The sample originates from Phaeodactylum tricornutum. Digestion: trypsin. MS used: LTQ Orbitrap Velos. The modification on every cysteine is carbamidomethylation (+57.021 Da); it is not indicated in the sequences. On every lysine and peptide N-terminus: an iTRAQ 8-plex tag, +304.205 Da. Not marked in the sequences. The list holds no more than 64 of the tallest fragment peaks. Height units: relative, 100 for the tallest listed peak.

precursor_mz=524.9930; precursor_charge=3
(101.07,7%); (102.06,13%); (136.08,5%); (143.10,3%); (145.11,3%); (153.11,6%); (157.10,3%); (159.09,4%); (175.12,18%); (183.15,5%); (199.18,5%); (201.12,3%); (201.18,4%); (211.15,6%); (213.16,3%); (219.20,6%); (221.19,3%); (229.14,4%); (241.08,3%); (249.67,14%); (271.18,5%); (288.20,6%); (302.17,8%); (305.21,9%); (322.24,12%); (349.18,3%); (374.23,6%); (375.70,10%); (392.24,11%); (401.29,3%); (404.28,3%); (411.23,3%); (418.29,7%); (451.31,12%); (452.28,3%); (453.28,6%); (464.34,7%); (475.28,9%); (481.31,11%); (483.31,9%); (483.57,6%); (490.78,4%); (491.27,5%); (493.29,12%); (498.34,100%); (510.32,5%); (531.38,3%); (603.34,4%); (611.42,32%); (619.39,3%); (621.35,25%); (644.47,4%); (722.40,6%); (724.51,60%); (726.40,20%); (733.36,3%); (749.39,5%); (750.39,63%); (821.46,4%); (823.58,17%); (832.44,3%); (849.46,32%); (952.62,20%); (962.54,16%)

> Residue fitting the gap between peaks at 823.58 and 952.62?
Gap 129.04: glutamate (E), residue mass 129.04.

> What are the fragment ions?
175.12: y1 +R
288.20: y2 +L
401.29: y3 +L
498.34: y4 +P
249.67: y4++
611.42: y5 +I
724.51: y6 +L
823.58: y7 +V
952.62: y8 +E
392.24: b1 +S
493.29: b2 +T
621.35: b3 +Q
750.39: b4 +E
849.46: b5 +V
962.54: b6 +L
271.18: y2-NH3
481.31: y4-NH3
475.28: b2-H2O
603.34: b3-H2O
733.36: b4-NH3
832.44: b5-NH3
722.40: a4
183.15: int(IP-CO)
211.15: int(IP)
213.16: int(VL)
101.07: immonium Q
102.06: immonium E
305.21: intact tag

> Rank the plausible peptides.
STQEVLIPLLR (confidence 99%)

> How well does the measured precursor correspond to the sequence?
Theory gives m/z 524.9924; the error is then +1.2 ppm.